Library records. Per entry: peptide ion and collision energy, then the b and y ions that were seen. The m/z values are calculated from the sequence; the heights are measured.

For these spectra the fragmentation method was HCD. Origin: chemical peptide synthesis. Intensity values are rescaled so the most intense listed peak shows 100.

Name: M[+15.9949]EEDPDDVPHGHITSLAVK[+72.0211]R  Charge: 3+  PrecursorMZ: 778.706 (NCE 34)
175.119	36	y(1)
277.085	44	b(2)
375.235	11	y(2)
406.128	30	b(3)
474.303	7	y(3)
521.155	29	b(4)
545.341	7	y(4)
548.827	8	y(9)++
577.338	10	y(10)++
645.867	22	y(11)++
694.394	81	y(12)++
743.928	37	y(13)++
745.457	8	y(6)
801.442	14	y(14)++
846.504	46	y(7)
858.955	11	y(15)++
907.481	100	y(16)++
959.588	28	y(8)
964.995	14	y(17)++
1096.647	16	y(9)
1153.669	47	y(10)
1290.728	14	y(11)
1387.781	46	y(12)

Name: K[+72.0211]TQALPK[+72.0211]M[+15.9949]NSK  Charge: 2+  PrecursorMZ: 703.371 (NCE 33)
147.113	7	y(1)
234.145	2	y(2)
302.171	23	b(2)
348.188	5	y(3)
396.700	5	y(6)++
430.230	22	b(3)
453.242	1	y(7)++
495.223	11	y(4)
501.267	24	b(4)
614.351	4	b(5)
695.339	4	y(5)
792.392	100	y(6)
905.476	19	y(7)
976.513	19	y(8)
1104.572	11	y(9)
1205.620	8	y(10)

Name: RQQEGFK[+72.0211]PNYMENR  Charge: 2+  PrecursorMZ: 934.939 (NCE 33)
175.119	100	y(1)
289.162	79	y(2)
542.268	42	b(4)
923.404	56	y(7)
946.474	64	b(7)
1157.570	24	b(9)
1327.610	55	y(10)
1580.716	60	b(12)
1712.770	36	y(13)

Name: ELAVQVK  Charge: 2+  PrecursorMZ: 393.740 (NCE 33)
147.113	40	y(1)
237.158	1	y(4)++
243.134	8	b(2)
246.181	46	y(2)
272.676	3	y(5)++
314.171	2	b(3)
329.218	1	y(6)++
374.240	45	y(3)
473.308	48	y(4)
544.345	100	y(5)
657.429	5	y(6)

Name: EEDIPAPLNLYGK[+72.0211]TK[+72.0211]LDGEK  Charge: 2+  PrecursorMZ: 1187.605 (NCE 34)
147.113	21	y(1)
259.092	22	b(2)
333.177	49	y(3)
374.119	100	b(3)
448.204	36	y(4)
561.288	26	y(5)
584.256	13	b(5)
761.404	30	y(6)
860.462	13	y(14)++
862.452	57	y(7)
865.430	12	b(8)
1062.568	17	y(8)
1119.589	71	y(9)
1282.652	62	y(10)
1395.737	27	y(11)
1512.758	13	b(13)
1719.916	24	y(14)

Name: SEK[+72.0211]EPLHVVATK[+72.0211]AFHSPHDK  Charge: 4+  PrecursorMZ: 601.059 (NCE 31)
147.113	98	y(1)
200.103	6	y(3)++
209.103	9	b(3)++
217.082	100	b(2)
262.140	78	y(2)
360.675	19	y(6)++
380.193	5	y(9)+++
399.199	34	y(3)
417.198	65	b(3)
434.209	14	y(7)++
447.222	30	b(7)++
469.728	11	y(8)++
470.577	5	y(12)+++
496.251	33	y(4)
496.756	6	b(8)++
546.241	8	b(4)
549.286	53	y(14)+++
569.786	6	y(9)++
583.283	80	y(5)
586.981	5	y(15)+++
619.332	55	y(16)+++
620.309	33	y(10)++
655.828	17	y(11)++
662.346	12	y(17)+++
705.362	31	y(12)++
720.342	32	y(6)
729.052	61	y(18)+++
732.391	2	b(12)++
752.375	7	b(19)+++
754.896	45	y(13)++
756.377	19	b(6)
823.426	43	y(14)++
841.443	8	b(14)++
867.411	21	y(7)
879.968	5	y(15)++
928.494	60	y(16)++
938.448	16	y(8)
953.489	1	b(16)++
992.505	3	b(8)
1002.015	3	b(17)++
1091.573	1	b(9)
1310.649	10	y(11)
1508.786	4	y(13)

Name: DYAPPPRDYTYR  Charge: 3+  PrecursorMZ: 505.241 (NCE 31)
175.119	41	y(1)
279.098	30	b(2)
338.182	12	y(2)
350.135	4	b(3)
359.164	9	y(5)++
437.214	1	y(6)++
439.230	1	y(3)
485.741	8	y(7)++
534.267	56	y(8)++
582.793	100	y(9)++
602.293	6	y(4)
618.312	86	y(10)++
717.320	3	y(5)
797.394	2	b(7)
873.421	1	y(6)
970.474	1	y(7)

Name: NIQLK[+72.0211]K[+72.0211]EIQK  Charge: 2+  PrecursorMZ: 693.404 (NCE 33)
147.113	44	y(1)
228.134	54	b(2)
275.171	30	y(2)
356.193	52	b(3)
388.255	26	y(3)
459.269	10	y(6)++
469.277	12	b(4)
515.811	5	y(7)++
517.298	40	y(4)
717.414	100	y(5)
917.530	97	y(6)
1030.614	81	y(7)
1158.673	83	y(8)

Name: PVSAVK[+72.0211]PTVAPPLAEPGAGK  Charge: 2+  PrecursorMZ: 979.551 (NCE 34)
147.113	2	y(1)
197.128	13	b(2)
204.134	4	y(2)
275.171	8	y(3)
284.160	25	b(3)
332.193	2	y(4)
355.198	63	b(4)
429.246	64	y(5)
454.266	41	b(5)
558.288	8	y(6)
629.325	7	y(7)
654.382	28	b(6)
751.435	2	b(7)
752.922	2	y(15)++
839.462	8	y(9)
852.483	2	b(8)
936.515	100	y(10)
951.551	2	b(9)
1007.552	25	y(11)
1022.588	3	b(10)
1106.620	4	y(12)
1207.668	5	y(13)
1304.721	64	y(14)
1504.837	10	y(15)
1603.905	2	y(16)

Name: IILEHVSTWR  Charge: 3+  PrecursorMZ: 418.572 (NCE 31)
175.119	50	y(1)
227.175	27	b(2)
303.684	1	b(5)++
353.218	2	b(6)++
361.198	8	y(2)
393.206	100	y(6)++
457.728	18	y(7)++
462.246	16	y(3)
514.270	71	y(8)++
549.278	63	y(4)
570.812	40	y(9)++
606.361	5	b(5)
648.346	48	y(5)
785.405	38	y(6)
914.448	13	y(7)
1027.532	1	y(8)

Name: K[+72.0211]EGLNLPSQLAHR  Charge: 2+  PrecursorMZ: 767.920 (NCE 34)
175.119	16	y(1)
312.178	7	y(2)
330.166	16	b(2)
356.198	3	y(6)++
383.215	7	y(3)
387.187	39	b(3)
404.725	3	y(7)++
496.299	4	y(4)
500.271	5	b(4)
614.314	6	b(5)
624.358	3	y(5)
711.390	6	y(6)
727.398	8	b(6)
808.442	100	y(7)
921.526	19	y(8)
1035.569	31	y(9)
1148.653	5	y(10)
1205.675	34	y(11)
1334.718	8	y(12)

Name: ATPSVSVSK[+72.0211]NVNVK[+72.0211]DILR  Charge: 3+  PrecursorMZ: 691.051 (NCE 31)
175.119	46	y(1)
270.145	16	b(3)
357.177	7	b(4)
358.719	6	y(5)++
401.287	31	y(3)
408.253	21	y(6)++
456.245	12	b(5)
514.809	4	y(8)++
516.314	52	y(4)
543.277	12	b(6)
571.806	5	b(11)++
642.346	1	b(7)
716.430	92	y(5)
729.378	2	b(8)
778.420	1	b(14)++
808.454	1	y(13)++
815.499	98	y(6)
857.989	2	y(14)++
892.475	1	b(16)++
901.505	2	y(15)++
929.541	100	y(7)
950.031	8	y(16)++
1028.610	27	y(8)
1043.537	6	b(10)
1142.653	34	y(9)
1342.769	4	y(10)
1355.717	3	b(13)
1429.801	13	y(11)
1528.869	2	y(12)
1615.901	2	y(13)